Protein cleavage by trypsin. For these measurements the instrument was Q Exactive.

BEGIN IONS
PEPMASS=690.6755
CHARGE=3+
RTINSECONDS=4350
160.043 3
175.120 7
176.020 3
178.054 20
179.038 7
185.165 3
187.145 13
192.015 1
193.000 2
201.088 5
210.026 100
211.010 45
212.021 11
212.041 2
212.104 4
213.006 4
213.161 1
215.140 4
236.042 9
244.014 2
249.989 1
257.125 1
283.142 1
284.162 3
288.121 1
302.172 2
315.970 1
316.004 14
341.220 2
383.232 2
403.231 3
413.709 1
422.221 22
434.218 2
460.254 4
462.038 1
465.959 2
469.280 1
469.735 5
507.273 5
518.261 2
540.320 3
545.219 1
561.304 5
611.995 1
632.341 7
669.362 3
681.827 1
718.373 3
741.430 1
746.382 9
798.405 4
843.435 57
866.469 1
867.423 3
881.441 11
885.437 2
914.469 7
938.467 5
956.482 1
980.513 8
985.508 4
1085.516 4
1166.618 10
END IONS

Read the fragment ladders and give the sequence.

At charge 3+, a precursor m/z of 690.6755 gives a neutral mass of 2069.005 Da.

y series, read from the C-terminus, starting from water plus a proton (19.018):
y1 175.120: +156.102 = R
y3 403.231: +228.111 = a gap, perhaps D + L/I, or E + V, or M + P
y4 460.254: +57.023 = G
y5 561.304: +101.050 = T
y6 632.341: +71.037 = A
y7 746.382: +114.041 = N
y8 843.435: +97.053 = P
y9 914.469: +71.034 = A
y10 985.508: +71.039 = A
Subtract the last y ion from the whole peptide (MH+): 1084.50 = residues left unassigned

Series: b; read from: N-terminus; start: a proton (1.007):
b2 213.161: +212.154 = a gap, perhaps L/I + V
b3 341.220: +128.059 = Q
b4 469.280: +128.060 = Q
b5 540.320: +71.040 = A
b6 669.362: +129.042 = E
b7 798.405: +129.043 = E
b8 885.437: +87.032 = S
b9 956.482: +71.045 = A
b10 1085.516: +129.034 = E

What the steps support is [212.154]QQAEESAEAAPNATG[228.111]R; they leave the rest open.

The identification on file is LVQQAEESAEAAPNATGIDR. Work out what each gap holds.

Gap 212.154 -> LV (212.152)
Gap 228.111 -> ID (228.111)
Whole peptide: calculated 2069.003 Da, measured 2069.005.

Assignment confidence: 99%
Ions assigned: y1 = 175.120, a2 = 185.165, b2 = 213.161, internal APN = 283.142, internal ESA = 288.121, b3 = 341.220, y3 = 403.231, y8-17^2+ = 413.709, y8^2+ = 422.221, y4 = 460.254, b4 = 469.280, b5 = 540.320, y5 = 561.304, y6 = 632.341, b6 = 669.362, y7 = 746.382, b7 = 798.405, y8 = 843.435, b8-18 = 867.423, b8 = 885.437, y9 = 914.469, b9-18 = 938.467, b9 = 956.482, y10 = 985.508, b10 = 1085.516
Likely also present: TISVVYTVDQGAK (2+), giving b2 = 215.140, b3 = 302.172, y5 = 518.261, y7 = 718.373, y8 = 881.441, y9 = 980.513, y11 = 1166.618